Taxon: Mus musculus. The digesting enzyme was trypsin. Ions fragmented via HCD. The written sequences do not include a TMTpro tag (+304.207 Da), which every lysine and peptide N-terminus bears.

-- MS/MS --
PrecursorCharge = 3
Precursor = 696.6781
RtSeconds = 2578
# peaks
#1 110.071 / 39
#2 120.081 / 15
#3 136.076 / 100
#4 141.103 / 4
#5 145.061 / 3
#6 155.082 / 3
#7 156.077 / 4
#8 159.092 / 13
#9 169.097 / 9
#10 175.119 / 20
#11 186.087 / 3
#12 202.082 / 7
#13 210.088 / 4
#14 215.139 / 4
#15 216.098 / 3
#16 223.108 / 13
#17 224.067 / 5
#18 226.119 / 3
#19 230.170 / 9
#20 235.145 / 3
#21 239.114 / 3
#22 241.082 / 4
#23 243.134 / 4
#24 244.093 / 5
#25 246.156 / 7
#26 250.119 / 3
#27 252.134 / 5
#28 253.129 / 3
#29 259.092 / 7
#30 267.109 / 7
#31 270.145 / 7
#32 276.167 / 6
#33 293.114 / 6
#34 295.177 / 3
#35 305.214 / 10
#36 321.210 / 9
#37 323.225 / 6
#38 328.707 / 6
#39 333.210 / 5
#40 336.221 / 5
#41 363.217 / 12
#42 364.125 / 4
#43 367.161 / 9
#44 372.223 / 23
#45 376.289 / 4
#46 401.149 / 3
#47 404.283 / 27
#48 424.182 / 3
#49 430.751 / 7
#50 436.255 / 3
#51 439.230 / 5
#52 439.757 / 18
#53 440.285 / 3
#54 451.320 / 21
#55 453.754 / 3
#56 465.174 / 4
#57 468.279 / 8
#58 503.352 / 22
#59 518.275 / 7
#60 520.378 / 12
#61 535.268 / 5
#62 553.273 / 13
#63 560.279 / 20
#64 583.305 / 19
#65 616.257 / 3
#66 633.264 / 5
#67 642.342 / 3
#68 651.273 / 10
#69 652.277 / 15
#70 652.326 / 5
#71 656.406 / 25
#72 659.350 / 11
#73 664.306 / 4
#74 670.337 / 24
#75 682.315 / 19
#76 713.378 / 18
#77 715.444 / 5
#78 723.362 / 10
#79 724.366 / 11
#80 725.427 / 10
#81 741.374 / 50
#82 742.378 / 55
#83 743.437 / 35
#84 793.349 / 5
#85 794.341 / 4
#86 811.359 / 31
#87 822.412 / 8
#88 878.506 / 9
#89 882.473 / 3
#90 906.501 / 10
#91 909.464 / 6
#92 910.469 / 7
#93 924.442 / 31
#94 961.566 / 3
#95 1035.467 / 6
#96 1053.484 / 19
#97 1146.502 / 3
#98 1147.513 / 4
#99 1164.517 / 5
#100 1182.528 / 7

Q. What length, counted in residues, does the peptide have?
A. It has 14 residues.

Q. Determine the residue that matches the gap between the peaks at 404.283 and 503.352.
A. Spacing 99.069 -> valine (V), residue mass 99.068.

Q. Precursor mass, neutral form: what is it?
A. The neutral mass is 2087.012 Da, from (m/z − 1.00728) × 3.

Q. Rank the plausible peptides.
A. VVH(ox)SYEELEENYTR
Conf.: probable
Close rivals: none close

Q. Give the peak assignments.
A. 110.071 (immonium H) | 136.076 (immonium Y) | 175.119 (y_1) | 215.139 (internal EL-CO) | 216.098 (internal EN-CO) | 241.082 (internal EE-H2O) | 243.134 (internal EL) | 244.093 (internal EN) | 253.129 (internal VH(ox)) | 259.092 (internal EE) | 276.167 (y_2) | 293.114 (internal YE) | 305.214 (cleaved tag) | 328.707 (b_3^2+) | 363.217 (b_4-H2O^2+) | 372.223 (b_4^2+) | 376.289 (a_1) | 404.283 (b_1) | 439.230 (y_3) | 453.754 (b_5^2+) | 503.352 (b_2) | 518.275 (b_6^2+) | 535.268 (y_4-H2O) | 553.273 (y_4) | 656.406 (b_3) | 664.306 (y_5-H2O) | 682.315 (y_5) | 715.444 (a_4) | 725.427 (b_4-H2O) | 743.437 (b_4) | 793.349 (y_12^2+) | 811.359 (y_6) | 878.506 (a_5) | 906.501 (b_5) | 924.442 (y_7) | 1035.467 (y_8-H2O) | 1053.484 (y_8) | 1164.517 (y_9-H2O) | 1182.528 (y_9)

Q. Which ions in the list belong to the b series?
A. b1, b2, b3, b4, b5 and b6.